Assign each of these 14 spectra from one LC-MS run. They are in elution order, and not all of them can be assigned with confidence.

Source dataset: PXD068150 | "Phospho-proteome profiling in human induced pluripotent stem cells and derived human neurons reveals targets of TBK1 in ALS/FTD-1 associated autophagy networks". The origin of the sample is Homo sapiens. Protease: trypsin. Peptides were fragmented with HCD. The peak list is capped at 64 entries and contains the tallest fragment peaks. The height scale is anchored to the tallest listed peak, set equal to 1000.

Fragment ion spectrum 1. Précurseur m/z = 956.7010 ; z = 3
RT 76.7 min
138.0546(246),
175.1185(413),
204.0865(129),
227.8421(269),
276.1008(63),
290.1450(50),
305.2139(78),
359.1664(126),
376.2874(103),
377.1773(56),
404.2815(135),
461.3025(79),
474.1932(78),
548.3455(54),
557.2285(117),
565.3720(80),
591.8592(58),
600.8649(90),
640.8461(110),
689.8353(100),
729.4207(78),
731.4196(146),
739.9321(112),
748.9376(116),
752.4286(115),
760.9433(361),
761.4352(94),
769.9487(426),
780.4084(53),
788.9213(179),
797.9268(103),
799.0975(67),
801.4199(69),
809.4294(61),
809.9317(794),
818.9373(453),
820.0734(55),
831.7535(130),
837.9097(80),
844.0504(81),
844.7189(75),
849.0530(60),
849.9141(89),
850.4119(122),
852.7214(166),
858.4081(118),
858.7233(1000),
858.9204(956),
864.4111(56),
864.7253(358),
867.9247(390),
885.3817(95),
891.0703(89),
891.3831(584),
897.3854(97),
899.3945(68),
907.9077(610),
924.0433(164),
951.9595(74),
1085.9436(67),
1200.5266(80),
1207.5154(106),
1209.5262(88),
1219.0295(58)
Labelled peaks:
mz,ion
175.12,y1
290.15,y2
305.21,whole tag
359.17,y3-H3PO4
376.29,a1
404.28,b1
461.30,b2
474.19,y4-H3PO4
729.42,b5
924.04,parent-H3PO4+++
951.96,b17-H3PO4++
Likeliest peptide: (tmtpro)-VGPGNHGT(ph)EGSGGERHSDT(ph)DS(ph)DR
Probability correct: 0.25
Runners-up: (tmtpro)-VGPGNHGTEGSGGERHS(ph)DT(ph)DS(ph)DR (prob. 0.20); (tmtpro)-VGPGNHGTEGS(ph)GGERHSDT(ph)DS(ph)DR (prob. 0.15); (tmtpro)-VGPGNHGT(ph)EGSGGERHS(ph)DTDS(ph)DR (prob. 0.05)

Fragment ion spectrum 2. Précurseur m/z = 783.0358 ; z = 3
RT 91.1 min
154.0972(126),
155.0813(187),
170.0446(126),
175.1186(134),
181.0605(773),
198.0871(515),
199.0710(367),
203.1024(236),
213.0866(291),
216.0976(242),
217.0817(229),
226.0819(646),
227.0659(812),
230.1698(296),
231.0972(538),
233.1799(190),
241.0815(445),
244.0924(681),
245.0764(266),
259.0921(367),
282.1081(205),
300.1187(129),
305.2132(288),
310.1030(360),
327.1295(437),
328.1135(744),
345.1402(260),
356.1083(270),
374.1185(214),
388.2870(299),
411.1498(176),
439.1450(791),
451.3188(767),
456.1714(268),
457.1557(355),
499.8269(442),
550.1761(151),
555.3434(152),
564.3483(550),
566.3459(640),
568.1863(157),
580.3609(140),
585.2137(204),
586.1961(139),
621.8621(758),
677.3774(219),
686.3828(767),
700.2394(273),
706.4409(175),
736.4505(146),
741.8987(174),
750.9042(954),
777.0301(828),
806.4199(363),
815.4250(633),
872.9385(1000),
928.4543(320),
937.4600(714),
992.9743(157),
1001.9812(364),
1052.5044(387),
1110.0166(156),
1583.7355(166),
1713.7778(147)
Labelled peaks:
mz,ion
199.07,DT-H2O internal
203.10,TE-CO internal
213.09,TE-H2O internal
216.10,a2
217.08,DT internal
226.08,b2-H2O
227.07,b2-NH3
231.10,TE internal
241.08,EE-H2O internal
244.09,b2
245.08,ED internal
259.09,EE internal
305.21,whole tag
327.13,b3-H2O
328.11,b3-NH3
345.14,b3
356.11,EED-H2O internal
374.12,EED internal
451.32,y1
456.17,b4-H2O
457.16,b4-NH3
499.83,y3++
555.34,y4-H2O++
564.35,y4++
566.35,y2
585.21,b5-H2O
586.20,b5-NH3
621.86,y5++
677.38,y6-H2O++
686.38,y6++
700.24,b6-H2O
741.90,y7-H2O++
750.90,y7++
777.03,parent-H2O+++
806.42,y8-H2O++
815.43,y8++
872.94,y9++
928.45,y10-H2O++
937.46,y10++
992.97,y11-H2O++
1001.98,y11++
1052.50,y12++
1110.02,y13++
Likeliest peptide: QDTEEDEEEDEK(tmtpro)DK(tmtpro)
Probability correct: 0.99
Calculated mass: 2346.0844 Da
Cleavages seen: 13 of 13
Organism: Homo sapiens

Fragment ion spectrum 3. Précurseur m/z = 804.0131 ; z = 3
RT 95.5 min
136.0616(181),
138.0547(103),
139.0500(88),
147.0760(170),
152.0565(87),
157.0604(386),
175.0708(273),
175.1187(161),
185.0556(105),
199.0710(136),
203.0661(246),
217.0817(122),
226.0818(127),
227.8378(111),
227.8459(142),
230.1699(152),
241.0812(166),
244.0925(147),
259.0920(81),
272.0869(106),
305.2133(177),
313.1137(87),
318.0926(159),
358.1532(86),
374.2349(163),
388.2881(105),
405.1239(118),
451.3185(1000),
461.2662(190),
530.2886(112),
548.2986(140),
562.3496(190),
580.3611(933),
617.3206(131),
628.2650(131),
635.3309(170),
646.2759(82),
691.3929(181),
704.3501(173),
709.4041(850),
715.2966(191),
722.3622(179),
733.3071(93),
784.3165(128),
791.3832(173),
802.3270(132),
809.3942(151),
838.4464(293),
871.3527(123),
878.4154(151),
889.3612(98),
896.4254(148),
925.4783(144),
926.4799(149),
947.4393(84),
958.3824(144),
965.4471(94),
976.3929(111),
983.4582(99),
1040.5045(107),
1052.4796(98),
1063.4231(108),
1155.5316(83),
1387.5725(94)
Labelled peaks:
mz,ion
147.08,SS-CO internal
157.06,SS-H2O internal
175.07,SS internal
185.06,SD-H2O internal
199.07,SE-H2O internal
203.07,SD internal
217.08,SE internal
241.08,EE-H2O internal
259.09,EE internal
305.21,whole tag
318.09,SDD internal
405.12,SSDD internal
451.32,y1
461.27,b2-H3PO4
548.30,b3-H3PO4
562.35,y2-H2O
580.36,y2
628.27,b3-H2O
635.33,b4-H3PO4
646.28,b3
691.39,y3-H2O
709.40,y3
715.30,b4-H2O
722.36,b5-H3PO4
733.31,b4
802.33,b5-H2O
809.39,b6-H3PO4
838.45,y4
889.36,b6-H2O
896.43,b7-H3PO4
925.48,y5
926.48,y5 M+1
976.39,b7-H2O
983.46,b8-H3PO4
1040.50,y6
1063.42,b8-H2O
1155.53,y7
1387.57,b12-H3PO4
Likeliest peptide: (tmtpro)-S(ph)SSSSSSSSSDDSEEEK(tmtpro)
Probability correct: 0.85
Runners-up: (tmtpro)-SS(ph)SSSSSSSSDDSEEEK(tmtpro) (prob. 0.15)
Calculated mass: 2409.0201 Da
Cleavages seen: 9 of 16
Organism: Homo sapiens

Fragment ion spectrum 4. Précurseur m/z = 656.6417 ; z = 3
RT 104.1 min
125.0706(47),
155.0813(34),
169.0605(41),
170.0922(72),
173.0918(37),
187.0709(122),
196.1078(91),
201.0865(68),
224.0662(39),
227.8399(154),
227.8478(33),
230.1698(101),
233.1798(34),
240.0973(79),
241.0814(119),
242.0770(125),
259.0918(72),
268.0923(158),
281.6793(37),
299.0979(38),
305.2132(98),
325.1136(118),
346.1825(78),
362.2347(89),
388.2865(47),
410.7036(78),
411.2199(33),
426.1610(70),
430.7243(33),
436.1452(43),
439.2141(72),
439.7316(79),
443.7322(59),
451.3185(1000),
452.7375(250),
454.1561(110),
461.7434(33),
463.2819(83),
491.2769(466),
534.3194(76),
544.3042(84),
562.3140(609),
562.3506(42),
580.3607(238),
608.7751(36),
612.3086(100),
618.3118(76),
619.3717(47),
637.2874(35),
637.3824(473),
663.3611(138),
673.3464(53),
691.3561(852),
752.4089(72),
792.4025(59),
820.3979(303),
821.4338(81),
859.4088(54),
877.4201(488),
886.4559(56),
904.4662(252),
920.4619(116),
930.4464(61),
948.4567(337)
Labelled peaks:
mz,ion
155.08,AT-H2O internal
169.06,EG-H2O internal
173.09,AT internal
187.07,EG internal
201.09,EA internal
241.08,EE-H2O internal
259.09,EE internal
281.68,y2-H2O++
305.21,whole tag
362.23,b1
411.22,y5-H3PO4++
451.32,y1
461.74,y6-H3PO4++
463.28,a2
491.28,b2
534.32,a3
544.30,b3-H2O
562.31,b3
562.35,y2-H2O
580.36,y2
619.37,y3-H2O
637.38,y3
663.36,a4
673.35,b4-H2O
691.36,b4
752.41,y4
792.40,a5
820.40,b5
821.43,y5-H3PO4
859.41,b6-H2O
877.42,b6
920.46,a7
930.45,b7-H2O
948.46,b7
Likeliest peptide: (tmtpro)-GEAEEGATS(ph)DGEK(tmtpro)
Probability correct: 0.95
Runners-up: (tmtpro)-GEAEEGAT(ph)SDGEK(tmtpro) (prob. 0.05)
Calculated mass: 1966.9018 Da
Cleavages seen: 11 of 12
Organism: Homo sapiens

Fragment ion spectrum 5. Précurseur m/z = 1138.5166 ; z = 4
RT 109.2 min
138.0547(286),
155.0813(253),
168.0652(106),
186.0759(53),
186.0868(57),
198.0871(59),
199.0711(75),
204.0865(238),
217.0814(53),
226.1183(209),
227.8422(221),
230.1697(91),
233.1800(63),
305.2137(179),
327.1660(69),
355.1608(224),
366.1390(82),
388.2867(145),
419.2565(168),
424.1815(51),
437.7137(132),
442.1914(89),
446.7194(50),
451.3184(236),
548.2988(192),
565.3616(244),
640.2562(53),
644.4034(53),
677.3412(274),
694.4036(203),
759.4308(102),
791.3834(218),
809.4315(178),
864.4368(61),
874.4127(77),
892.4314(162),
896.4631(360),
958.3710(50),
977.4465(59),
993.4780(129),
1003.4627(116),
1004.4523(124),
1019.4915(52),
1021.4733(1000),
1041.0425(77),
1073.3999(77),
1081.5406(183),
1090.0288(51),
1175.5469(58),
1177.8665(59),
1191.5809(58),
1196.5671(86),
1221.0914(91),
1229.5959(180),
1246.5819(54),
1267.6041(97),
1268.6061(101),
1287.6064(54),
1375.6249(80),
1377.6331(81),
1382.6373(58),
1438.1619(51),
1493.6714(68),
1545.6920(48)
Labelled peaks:
mz,ion
155.08,PG internal
186.09,NA internal
199.07,ES-H2O internal
217.08,ES internal
226.12,PGA internal
305.21,whole tag
355.16,EPGA internal
419.26,b1
442.19,NTEP internal
451.32,y1
548.30,b2
565.36,y2
644.40,PNK(tmtpro) internal
677.34,b3
694.40,y3
759.43,DPNK(tmtpro) internal
791.38,b4
809.43,y4
864.44,a5
874.41,b5-H2O
892.43,b5
896.46,y5
993.48,a6
1003.46,b6-H2O
1004.45,b6-NH3
1021.47,b6
1081.54,y7
1175.55,b8
1196.57,y8
1229.60,y17++
1246.58,b9
1267.60,y9
1268.61,y9 M+1
1375.62,b10
1382.64,y10
1493.67,y11-H2O
Likeliest peptide: (tmtpro)-NEENTEPGAESSENADDPNK(tmtpro)DTSEN(deam)ADGQSDENK(tmtpro)
Probability correct: 0.75
Runners-up: (tmtpro)-NEENTEPGAESSENADDPN(deam)K(tmtpro)DTSENADGQSDENK(tmtpro) (prob. 0.20)
Organism: Homo sapiens

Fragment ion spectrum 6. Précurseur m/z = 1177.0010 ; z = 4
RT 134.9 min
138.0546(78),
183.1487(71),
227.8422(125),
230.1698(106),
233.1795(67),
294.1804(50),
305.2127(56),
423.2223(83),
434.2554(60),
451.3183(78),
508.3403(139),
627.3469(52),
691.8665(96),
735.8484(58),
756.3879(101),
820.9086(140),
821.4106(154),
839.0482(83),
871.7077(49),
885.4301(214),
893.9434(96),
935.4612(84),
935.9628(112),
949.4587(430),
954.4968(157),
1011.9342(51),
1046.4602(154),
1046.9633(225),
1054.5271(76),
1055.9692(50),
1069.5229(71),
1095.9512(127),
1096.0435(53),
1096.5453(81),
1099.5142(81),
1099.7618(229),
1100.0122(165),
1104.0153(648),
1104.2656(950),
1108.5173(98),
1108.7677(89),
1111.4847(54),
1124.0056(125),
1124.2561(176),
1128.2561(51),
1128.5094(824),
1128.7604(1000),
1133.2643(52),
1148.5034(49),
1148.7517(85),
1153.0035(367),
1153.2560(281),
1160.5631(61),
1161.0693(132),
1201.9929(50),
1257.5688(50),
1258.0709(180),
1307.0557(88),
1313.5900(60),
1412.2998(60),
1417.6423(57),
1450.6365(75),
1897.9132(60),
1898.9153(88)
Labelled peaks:
mz,ion
305.21,whole tag
434.26,b1
451.32,y1
508.34,y2
627.35,b5++
691.87,b6++
756.39,b7++
820.91,b8++
821.41,b8++ M+1
885.43,b9++
949.46,b10++
954.50,y6
1054.53,b12++
1069.52,y7
1096.04,b13-H3PO4++
1096.55,b13-H3PO4++ M+1
1160.56,b14-H3PO4++
1161.07,b14-H3PO4++ M+1
1258.07,b15++
1313.59,y9
1897.91,b10
1898.92,b10 M+1
Likeliest peptide: (tmtpro)-EK(tmtpro)EEEEEEEQPIT(ph)EPS(ph)S(ph)EEEREDDASC(cam)QGK(tmtpro)
Probability correct: 0.95
Calculated mass: 4703.9694 Da
Cleavages seen: 14 of 29
Organism: Homo sapiens

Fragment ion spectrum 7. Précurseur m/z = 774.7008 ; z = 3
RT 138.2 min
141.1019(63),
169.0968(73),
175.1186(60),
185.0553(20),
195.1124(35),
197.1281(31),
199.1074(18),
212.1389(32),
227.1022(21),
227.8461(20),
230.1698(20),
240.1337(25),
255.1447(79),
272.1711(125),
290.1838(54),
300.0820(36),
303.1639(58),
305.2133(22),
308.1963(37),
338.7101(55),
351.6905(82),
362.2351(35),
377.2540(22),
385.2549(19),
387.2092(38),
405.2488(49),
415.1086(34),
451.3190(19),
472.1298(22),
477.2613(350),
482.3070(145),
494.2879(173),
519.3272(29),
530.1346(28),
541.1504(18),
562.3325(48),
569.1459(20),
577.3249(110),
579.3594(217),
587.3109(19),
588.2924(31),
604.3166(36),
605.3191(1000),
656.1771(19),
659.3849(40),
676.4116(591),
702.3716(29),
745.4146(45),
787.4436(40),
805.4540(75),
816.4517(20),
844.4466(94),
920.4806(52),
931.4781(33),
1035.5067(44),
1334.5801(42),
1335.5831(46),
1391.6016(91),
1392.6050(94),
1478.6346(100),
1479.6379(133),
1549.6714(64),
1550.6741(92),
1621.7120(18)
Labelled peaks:
mz,ion
141.10,PA-CO internal
169.10,PA internal
175.12,y1
185.06,DS(-h2o) internal
195.11,PP internal
199.11,EP-CO internal
227.10,EP internal
240.13,PAA internal
255.14,y2-NH3
272.17,y2
290.18,y5++
300.08,DS(-h2o)D internal
305.21,whole tag
308.20,PPL internal
338.71,y6++
362.24,b1
385.25,y3
405.25,PPPL internal
415.11,DS(-h2o)DD internal
477.26,b2
482.31,y4
562.33,y5-NH3
577.32,a3
579.36,y5
587.31,b3-H2O
588.29,b3-NH3
605.32,b3
659.38,y6-NH3
676.41,y6
702.37,b4
787.44,y7-H2O
805.45,y7
816.45,a6
844.45,b6
920.48,y8
931.48,b7
1035.51,y9
1334.58,y12
1335.58,y12 M+1
1391.60,y13
1392.61,y13 M+1
1478.63,y14
1479.64,y14 M+1
1549.67,y15
1550.67,y15 M+1
Likeliest peptide: (tmtpro)-GDQPAASGDS(-h2o)DDDEPPPLPR
Probability correct: 0.75
Runners-up: (tmtpro)-GDQPAASGD(-h2o)SDDDEPPPLPR (prob. 0.05); (tmtpro)-GDQPAASGDSD(-h2o)DDEPPPLPR (prob. 0.05)
Organism: Homo sapiens

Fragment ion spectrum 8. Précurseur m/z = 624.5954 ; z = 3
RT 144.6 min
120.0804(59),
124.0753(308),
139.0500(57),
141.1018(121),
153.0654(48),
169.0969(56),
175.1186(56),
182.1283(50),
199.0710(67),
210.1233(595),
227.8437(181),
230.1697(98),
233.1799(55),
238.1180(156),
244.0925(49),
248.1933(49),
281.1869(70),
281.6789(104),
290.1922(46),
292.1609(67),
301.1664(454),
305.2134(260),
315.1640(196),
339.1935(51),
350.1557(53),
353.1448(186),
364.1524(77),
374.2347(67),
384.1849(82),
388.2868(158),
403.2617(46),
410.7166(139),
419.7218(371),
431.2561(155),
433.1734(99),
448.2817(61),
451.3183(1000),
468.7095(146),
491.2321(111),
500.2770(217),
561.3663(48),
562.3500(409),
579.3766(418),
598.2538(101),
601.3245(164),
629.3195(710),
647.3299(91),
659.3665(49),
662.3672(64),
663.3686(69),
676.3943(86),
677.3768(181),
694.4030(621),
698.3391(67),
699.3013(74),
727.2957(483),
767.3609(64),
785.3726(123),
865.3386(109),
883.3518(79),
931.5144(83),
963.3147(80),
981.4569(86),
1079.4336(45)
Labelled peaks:
mz,ion
281.68,y2-NH3++
290.19,y2++
305.21,whole tag
339.19,y3-NH3++
431.26,b2-H3PO4
451.32,y1
561.37,y2-H2O
562.35,y2-NH3
579.38,y2
598.25,b3-H3PO4
676.39,y3-H2O
677.38,y3-NH3
694.40,y3
727.30,b4-H3PO4
Likeliest peptide: (tmtpro)-S(ph)GS(ph)ES(ph)SVDQK(tmtpro)
Probability correct: 0.35
Runners-up: (tmtpro)-S(ph)GS(ph)ESS(ph)VDQK(tmtpro) (prob. 0.30)

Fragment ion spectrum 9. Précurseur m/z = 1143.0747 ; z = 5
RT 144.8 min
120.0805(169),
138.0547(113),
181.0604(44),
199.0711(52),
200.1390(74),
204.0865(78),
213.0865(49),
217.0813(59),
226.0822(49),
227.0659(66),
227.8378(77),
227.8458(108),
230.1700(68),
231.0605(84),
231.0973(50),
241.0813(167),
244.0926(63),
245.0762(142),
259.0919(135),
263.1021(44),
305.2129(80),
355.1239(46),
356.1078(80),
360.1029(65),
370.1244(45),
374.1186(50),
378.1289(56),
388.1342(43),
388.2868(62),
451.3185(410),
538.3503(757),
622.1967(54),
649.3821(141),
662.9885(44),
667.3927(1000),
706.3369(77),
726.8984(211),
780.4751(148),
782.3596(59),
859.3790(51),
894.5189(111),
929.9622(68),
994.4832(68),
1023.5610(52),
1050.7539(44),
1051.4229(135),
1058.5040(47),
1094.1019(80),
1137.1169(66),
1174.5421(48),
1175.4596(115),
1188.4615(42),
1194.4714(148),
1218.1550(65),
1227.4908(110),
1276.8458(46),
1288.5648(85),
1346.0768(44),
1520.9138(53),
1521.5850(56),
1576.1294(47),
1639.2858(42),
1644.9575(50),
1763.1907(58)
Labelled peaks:
mz,ion
120.08,imm F
199.07,ES-H2O internal
217.08,ES internal
226.08,EN-H2O internal
227.07,ED-H2O internal
231.06,N(deam)D internal
231.10,EE-CO internal
241.08,EE-H2O internal
244.09,EN internal
245.08,ED internal
259.09,EE internal
263.10,FD internal
305.21,whole tag
356.11,EED-H2O internal
360.10,EN(deam)D internal
370.12,EEE-H2O internal
374.12,EED internal
378.13,FDD internal
388.13,EEE internal
451.32,y1
538.35,y2
649.38,y3-H2O
662.99,b11+++
667.39,y3
726.90,b7++
780.48,y4
859.38,b16+++
894.52,y5
1023.56,y6
1058.50,b12++
1094.10,b22+++
1137.12,b23+++
1175.46,b24+++
1194.47,b25+++
1227.49,b26+++
1288.56,b16++
1346.08,b17++
1576.13,b21++
Likeliest peptide: (tmtpro)-K(tmtpro)GREEEDM(ox)EEEEN(deam)DDDDDDDDEEDGVFDDEDEEEENIESK(tmtpro)
Probability correct: 0.55
Runners-up: (tmtpro)-K(tmtpro)GREEEDM(ox)EEEENDDDDDDDDEEDGVFDDEDEEEENIESK(tmtpro) as its M+1 isotope (prob. 0.20)

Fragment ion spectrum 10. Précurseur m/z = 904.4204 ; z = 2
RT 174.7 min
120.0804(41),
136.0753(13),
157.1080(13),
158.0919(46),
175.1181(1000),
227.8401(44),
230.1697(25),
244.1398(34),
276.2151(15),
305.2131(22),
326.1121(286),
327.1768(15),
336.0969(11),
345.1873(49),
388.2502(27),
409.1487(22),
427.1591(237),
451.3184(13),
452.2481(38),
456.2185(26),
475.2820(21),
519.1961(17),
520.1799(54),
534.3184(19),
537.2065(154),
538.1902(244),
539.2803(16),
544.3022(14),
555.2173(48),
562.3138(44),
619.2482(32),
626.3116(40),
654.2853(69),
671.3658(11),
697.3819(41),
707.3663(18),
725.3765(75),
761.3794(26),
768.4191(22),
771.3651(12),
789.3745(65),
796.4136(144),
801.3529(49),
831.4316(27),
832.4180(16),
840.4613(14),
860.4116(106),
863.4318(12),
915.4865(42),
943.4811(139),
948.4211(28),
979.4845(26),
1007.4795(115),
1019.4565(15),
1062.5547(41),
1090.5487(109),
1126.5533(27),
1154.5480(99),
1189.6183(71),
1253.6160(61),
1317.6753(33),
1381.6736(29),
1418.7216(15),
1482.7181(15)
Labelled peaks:
mz,ion
120.08,imm F
136.08,imm Y
157.11,y1-H2O
158.09,y1-NH3
175.12,y1
305.21,whole tag
326.11,y2
409.15,y3-H2O
427.16,y3
452.25,b1
475.28,b2-CH4SO
537.21,y4-H2O
538.19,y4-NH3
539.28,b2
555.22,y4
562.31,b3-CH4SO
626.31,b3
654.29,y5
725.38,b4-CH4SO
761.38,a4
771.37,b4-H2O
789.37,b4
796.41,b5-CH4SO
801.35,y6
832.42,a5
860.41,b5
943.48,b6-CH4SO
948.42,y7
979.48,a6
1007.48,b6
1019.46,y8
1090.55,b7-CH4SO
1126.55,a7
1154.55,b7
1189.62,b8-CH4SO
1253.62,b8
1317.68,b9-CH4SO
1381.67,b9
1418.72,b10-CH4SO
1482.72,b10
Likeliest peptide: (tmtpro)-M(ox)SSYAFFVQTC(triox)R
Probability correct: 0.90
Calculated mass: 1806.8241 Da
Cleavages seen: 11 of 11

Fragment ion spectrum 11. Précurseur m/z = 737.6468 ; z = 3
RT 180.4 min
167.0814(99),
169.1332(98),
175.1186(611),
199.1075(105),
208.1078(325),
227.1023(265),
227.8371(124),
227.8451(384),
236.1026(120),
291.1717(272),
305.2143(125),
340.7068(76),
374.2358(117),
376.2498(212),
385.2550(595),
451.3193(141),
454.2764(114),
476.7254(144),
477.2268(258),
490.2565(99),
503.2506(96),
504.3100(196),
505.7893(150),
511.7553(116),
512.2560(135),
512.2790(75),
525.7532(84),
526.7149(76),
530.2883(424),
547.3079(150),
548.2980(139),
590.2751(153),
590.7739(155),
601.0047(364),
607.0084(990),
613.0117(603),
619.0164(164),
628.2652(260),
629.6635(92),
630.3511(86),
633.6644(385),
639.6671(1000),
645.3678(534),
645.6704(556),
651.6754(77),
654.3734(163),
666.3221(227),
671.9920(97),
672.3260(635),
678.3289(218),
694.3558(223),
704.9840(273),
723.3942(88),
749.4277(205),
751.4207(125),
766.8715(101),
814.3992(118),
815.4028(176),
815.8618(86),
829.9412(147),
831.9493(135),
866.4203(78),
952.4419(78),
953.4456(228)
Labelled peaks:
mz,ion
175.12,y1
305.21,whole tag
385.26,y3
454.28,y4-H3PO4
490.26,y8++
505.79,y9-H3PO4++
628.27,b3-H3PO4
694.36,y12-H3PO4++
704.98,parent-H3PO4+++
866.42,y7
Likeliest peptide: (tmtpro)-S(ph)SS(ph)PVT(ph)ELASRS(ph)PIR
Probability correct: 0.45
Runners-up: (tmtpro)-SS(ph)S(ph)PVT(ph)ELASRS(ph)PIR (prob. 0.25); (tmtpro)-S(ph)S(ph)SPVT(ph)ELASRS(ph)PIR (prob. 0.10)

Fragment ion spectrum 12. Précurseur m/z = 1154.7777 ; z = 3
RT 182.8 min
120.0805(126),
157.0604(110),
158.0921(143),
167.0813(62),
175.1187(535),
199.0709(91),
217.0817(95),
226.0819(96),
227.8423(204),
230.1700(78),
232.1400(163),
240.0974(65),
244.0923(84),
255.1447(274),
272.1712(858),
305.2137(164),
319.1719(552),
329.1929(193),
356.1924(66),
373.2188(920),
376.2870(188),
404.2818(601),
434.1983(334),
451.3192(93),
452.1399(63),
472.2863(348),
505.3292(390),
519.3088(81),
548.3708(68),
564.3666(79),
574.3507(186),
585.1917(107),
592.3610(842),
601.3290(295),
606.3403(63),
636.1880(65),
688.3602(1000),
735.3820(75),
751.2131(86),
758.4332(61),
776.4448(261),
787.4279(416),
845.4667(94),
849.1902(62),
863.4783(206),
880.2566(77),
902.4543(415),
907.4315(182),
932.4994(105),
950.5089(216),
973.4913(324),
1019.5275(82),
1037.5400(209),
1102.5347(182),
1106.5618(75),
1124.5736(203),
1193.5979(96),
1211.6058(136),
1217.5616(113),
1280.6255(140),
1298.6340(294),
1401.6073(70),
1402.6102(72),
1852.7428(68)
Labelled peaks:
mz,ion
158.09,y1-NH3
175.12,y1
199.07,SE-H2O internal
217.08,SE internal
255.14,y2-NH3
272.17,y2
305.21,whole tag
356.19,y3-NH3
373.22,y3
376.29,a1
404.28,b1
472.29,y4
505.33,b2
564.37,a3
574.35,b3-H2O
592.36,b3
601.33,y5
688.36,y6
758.43,b5-H2O
776.44,b5
787.43,y7
845.47,b6-H2O
863.48,b6
902.45,y8
932.50,b7-H2O
950.51,b7
973.49,y9
1019.53,b8-H2O
1037.54,b8
1102.53,y10
1106.56,b9-H2O
1124.57,b9
1193.60,b10-H2O
1211.61,b10
1217.56,y11
1280.63,b11-H2O
1298.63,b11
1401.61,y13-H3PO4
1402.61,y13-H3PO4 M+1
Likeliest peptide: (tmtpro)-VTSPSSSSSSSSS(ph)DS(ph)ES(ph)DDEADVSEVTPR
Probability correct: 0.50
Runners-up: (tmtpro)-VTSPSSSSSSSS(ph)SDS(ph)ES(ph)DDEADVSEVTPR (prob. 0.20); (tmtpro)-VTSPSSSSSSSS(ph)S(ph)DSES(ph)DDEADVSEVTPR (prob. 0.20)
Organism: Homo sapiens

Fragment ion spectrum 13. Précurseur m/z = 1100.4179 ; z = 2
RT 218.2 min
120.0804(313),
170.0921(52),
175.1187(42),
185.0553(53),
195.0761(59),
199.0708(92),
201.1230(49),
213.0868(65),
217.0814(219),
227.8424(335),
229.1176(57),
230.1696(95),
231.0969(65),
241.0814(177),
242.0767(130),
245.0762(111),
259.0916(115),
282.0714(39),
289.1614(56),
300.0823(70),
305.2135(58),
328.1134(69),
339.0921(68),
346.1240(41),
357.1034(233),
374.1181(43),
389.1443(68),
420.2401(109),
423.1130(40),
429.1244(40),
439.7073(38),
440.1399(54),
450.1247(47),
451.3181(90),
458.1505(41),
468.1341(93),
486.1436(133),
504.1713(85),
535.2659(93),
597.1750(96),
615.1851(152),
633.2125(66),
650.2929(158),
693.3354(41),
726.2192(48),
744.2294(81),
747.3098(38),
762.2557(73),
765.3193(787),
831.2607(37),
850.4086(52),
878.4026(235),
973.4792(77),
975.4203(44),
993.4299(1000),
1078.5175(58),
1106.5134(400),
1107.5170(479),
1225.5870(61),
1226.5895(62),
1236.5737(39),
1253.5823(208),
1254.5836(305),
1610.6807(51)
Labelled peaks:
mz,ion
120.08,imm F
201.12,DI-CO internal
217.08,y2-H2O
229.12,DI internal
231.10,EE-CO internal
241.08,EE-H2O internal
245.08,DE internal
259.09,EE internal
305.21,whole tag
346.12,y3-H2O
374.12,DEE internal
420.24,b1
535.27,b2
650.29,b3
747.31,b4-H2O
765.32,b4
850.41,a5
878.40,b5
975.42,b6-H2O
993.43,b6
1078.52,a7
1106.51,b7
1107.52,b7 M+1
1225.59,a8
1226.59,a8 M+1
1253.58,b8
1254.58,b8 M+1
Likeliest peptide: (tmtpro)-DDDDIDLFGS(ph)DDEEES
Probability correct: 0.80
Runners-up: (tmtpro)-DDDDIDLFGSDDEEES(ph) (prob. 0.20)
Organism: Homo sapiens

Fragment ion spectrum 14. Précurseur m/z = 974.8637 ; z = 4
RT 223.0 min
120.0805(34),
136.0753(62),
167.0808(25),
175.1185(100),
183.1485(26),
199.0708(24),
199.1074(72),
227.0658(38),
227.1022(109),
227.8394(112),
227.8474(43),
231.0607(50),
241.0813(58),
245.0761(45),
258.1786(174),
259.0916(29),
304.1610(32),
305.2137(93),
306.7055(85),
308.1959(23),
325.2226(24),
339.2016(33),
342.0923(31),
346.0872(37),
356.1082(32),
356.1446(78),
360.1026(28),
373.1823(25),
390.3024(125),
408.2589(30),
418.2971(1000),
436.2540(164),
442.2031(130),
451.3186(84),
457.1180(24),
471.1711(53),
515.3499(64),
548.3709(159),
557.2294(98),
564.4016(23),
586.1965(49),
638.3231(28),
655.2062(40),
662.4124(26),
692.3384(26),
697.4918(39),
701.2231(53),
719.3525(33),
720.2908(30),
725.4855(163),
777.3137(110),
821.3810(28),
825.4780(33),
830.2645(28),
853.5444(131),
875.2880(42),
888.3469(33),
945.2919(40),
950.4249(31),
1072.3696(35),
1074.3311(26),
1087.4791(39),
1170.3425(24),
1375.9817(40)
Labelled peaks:
mz,ion
136.08,imm Y
175.12,y1
304.16,y2
305.21,whole tag
308.20,PPL internal
339.20,PLQ internal
342.09,EDD-H2O internal
346.09,DDD internal
356.14,PEE internal
360.10,EDD internal
373.18,y3-H3PO4
390.30,a1
418.30,b1
436.25,PPLQ internal
471.17,PEED internal
515.35,b2
586.20,PEEDD internal
655.21,y5-H3PO4
697.49,a4
701.22,PEEDDD internal
725.49,b4
853.54,b5
875.29,y7-H3PO4
1170.34,y9-H3PO4
Likeliest peptide: (tmtpro)-LPPLQPEEDDDEDEEDDDDLS(ph)QGYDS(ph)S(ph)ER
Probability correct: 0.75
Runners-up: (tmtpro)-LPPLQPEEDDDEDEEDDDDLS(ph)QGY(ph)DSS(ph)ER (prob. 0.05)